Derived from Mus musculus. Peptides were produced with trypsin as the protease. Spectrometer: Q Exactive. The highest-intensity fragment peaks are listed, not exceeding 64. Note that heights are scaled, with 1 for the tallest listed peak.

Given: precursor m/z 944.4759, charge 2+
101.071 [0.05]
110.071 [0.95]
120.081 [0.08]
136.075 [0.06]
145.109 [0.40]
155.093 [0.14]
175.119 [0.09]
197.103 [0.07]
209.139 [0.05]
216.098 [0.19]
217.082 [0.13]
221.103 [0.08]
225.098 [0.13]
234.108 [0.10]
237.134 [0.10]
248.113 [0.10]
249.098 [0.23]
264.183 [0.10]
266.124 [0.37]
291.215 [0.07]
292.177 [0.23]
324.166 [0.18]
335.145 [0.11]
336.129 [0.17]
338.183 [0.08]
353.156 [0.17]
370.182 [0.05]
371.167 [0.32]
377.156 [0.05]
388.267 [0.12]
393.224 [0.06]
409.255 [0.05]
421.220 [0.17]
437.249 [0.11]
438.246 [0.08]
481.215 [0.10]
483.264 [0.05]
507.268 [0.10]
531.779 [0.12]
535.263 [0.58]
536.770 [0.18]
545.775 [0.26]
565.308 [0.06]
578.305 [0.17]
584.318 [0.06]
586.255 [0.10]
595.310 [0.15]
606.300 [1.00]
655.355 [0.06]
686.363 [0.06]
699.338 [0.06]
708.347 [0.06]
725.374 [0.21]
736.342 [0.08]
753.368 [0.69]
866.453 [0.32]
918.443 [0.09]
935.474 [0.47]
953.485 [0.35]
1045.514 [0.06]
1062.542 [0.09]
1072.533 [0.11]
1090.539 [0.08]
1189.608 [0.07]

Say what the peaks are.
- 101.07: immonium Q
- 110.07: immonium H
- 120.08: immonium F
- 145.11: intact tag
- 197.10: internal SH-CO
- 209.14: internal HV-CO
- 216.10: y2-H2O
- 217.08: y2-NH3
- 225.10: internal SH
- 234.11: y2
- 237.13: internal HV
- 264.18: a1
- 266.12: internal QH
- 292.18: b1
- 324.17: internal SHV
- 338.18: internal LSH
- 353.16: y3-H2O
- 371.17: y3
- 393.22: a2
- 421.22: b2
- 437.25: internal LSHV
- 481.22: y4-H2O
- 507.27: a3
- 535.26: b3
- 536.77: b8-H2O^2
- 545.78: b8^2
- 578.31: a4
- 586.26: y5
- 595.31: b9^2
- 606.30: b4
- 686.36: b11-H2O^2
- 699.34: y6
- 725.37: a5
- 736.34: b5-NH3
- 753.37: b5
- 866.45: b6
- 918.44: y8-NH3
- 935.47: y8
- 953.49: b7
- 1062.54: a8
- 1072.53: b8-H2O
- 1090.54: b8
- 1189.61: b9

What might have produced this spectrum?
[iTRAQ4plex]-FENAFLSHVISQHQS (confidence 0.99)

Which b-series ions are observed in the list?
b1, b2, b3, b4, b5, b6, b7, b8 and b9.

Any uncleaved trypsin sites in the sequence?
Zero.

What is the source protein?
ATP synthase F(1) complex subunit alpha, mitochondrial (Atp5f1a, Q03265), residues 507 to 521.

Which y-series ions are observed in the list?
y2, y3, y5, y6 and y8.